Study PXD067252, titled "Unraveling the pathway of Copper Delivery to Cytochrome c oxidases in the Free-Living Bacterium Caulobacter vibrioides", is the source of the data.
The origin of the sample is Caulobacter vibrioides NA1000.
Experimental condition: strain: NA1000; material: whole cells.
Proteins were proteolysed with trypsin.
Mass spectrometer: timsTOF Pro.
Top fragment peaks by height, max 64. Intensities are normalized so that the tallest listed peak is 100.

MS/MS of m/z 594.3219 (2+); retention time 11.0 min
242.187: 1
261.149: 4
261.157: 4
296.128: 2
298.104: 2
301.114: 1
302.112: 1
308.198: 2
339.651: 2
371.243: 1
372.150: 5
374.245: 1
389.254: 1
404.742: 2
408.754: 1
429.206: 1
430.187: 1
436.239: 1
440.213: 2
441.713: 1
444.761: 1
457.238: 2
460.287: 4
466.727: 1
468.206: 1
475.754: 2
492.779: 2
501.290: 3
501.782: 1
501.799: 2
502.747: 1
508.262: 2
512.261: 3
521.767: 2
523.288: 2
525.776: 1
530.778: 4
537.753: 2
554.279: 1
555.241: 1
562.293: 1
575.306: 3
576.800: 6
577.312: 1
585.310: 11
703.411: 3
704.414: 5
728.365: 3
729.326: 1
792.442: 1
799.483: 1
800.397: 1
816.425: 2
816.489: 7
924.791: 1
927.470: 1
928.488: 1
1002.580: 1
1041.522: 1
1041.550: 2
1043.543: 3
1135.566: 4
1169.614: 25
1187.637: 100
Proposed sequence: GENALKDAKNK [99%]
Calculated mass: 1186.6306 Da
Species: Homo sapiens
Observed mass: 1186.629 Da
Stretches of unproven order: G1-E2
Fragment matches:
p 1187.637
p-H2O++ 585.310
y7 816.489
b4 372.150
y4 460.287
y2 261.157
b7 728.365
y9++ 501.290
y6 703.411
b10-H2O++ 512.261
y5 575.306
y9-NH3++ 492.779
y7++ 408.754
y3 389.254
internal-DAKN 429.206
b10 1041.522
b3 301.114
b5-NH3 468.206